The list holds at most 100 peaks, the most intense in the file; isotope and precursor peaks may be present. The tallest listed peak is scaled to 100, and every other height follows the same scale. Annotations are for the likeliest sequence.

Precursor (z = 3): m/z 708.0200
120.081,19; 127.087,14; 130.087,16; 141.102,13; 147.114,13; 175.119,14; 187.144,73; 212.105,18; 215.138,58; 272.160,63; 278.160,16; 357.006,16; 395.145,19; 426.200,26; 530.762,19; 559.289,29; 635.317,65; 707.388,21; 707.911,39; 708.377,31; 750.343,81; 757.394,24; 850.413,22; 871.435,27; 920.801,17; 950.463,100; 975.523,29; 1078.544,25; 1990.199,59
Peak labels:
| m/z | ion |
|---|---|
| 175.119 | y(1) +R |
| 635.317 | y(4) +LW[Dioxidation]E |
| 750.343 | y(5) +D |
| 950.463 | y(7) +TV |
| 215.138 | b(2) +TL |
| 272.160 | b(3) +G |
| 530.762 | y(8)-H2O++ |
| 187.144 | a(2) |
| 426.200 | internal PAQE |
| 120.081 | F immonium |
Interpretation: TLGVPAQETFQTVDLW[Dioxidation]ER
Estimated probability: 40%
Also possible: anything else, probability 60%

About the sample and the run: Species listed for the study: Spodoptera frugiperda and Trichoplusia ni. Sample conditions: strain: High Five; material: cells; extract: tryptic peptides, high pH reversed-phase prefractionated; method: MaxQuant Andromeda peak list, HCD FTMS. The proteins had been digested by trypsin. Charge deconvolution was applied to those fragments whose charge was readable.